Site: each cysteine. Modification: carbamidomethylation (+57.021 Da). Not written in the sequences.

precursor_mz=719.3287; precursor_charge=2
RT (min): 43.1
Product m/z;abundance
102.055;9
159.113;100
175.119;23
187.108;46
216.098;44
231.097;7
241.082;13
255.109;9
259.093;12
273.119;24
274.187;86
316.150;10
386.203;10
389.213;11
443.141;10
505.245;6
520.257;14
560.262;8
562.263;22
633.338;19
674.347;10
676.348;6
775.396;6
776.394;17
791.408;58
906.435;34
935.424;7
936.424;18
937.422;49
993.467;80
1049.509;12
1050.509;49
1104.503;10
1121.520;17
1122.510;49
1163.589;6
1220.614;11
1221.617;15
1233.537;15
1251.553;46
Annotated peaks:
  102.06 imm E
  159.11 a2
  175.12 y1
  187.11 b2
  231.10 internal EE-CO
  241.08 internal EE-H2O
  259.09 internal EE
  274.19 y2
  316.15 b3
  389.21 y3
  520.26 y4
  633.34 y5
  791.41 y7
  906.44 y8
  993.47 y9
  1104.50 y10-H2O
  1122.51 y10
  1233.54 y11-H2O
  1251.55 y11
What it could be: {"SVEESDASLMDVR": "99%"}
Mods: none | Chemical formula: C57H96N16O25S | Theoretical neutral mass: 1436.6453 Da | Backbone bonds with an ion: 10 of 12 | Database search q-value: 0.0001 | Residues the ladder does not order: S1-V2, A7-S8

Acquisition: Derived from Schistosoma mansoni. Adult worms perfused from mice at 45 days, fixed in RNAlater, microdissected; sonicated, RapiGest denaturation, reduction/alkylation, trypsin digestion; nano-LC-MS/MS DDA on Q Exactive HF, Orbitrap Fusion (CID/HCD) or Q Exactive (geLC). The peptides come from proteins digested with trypsin.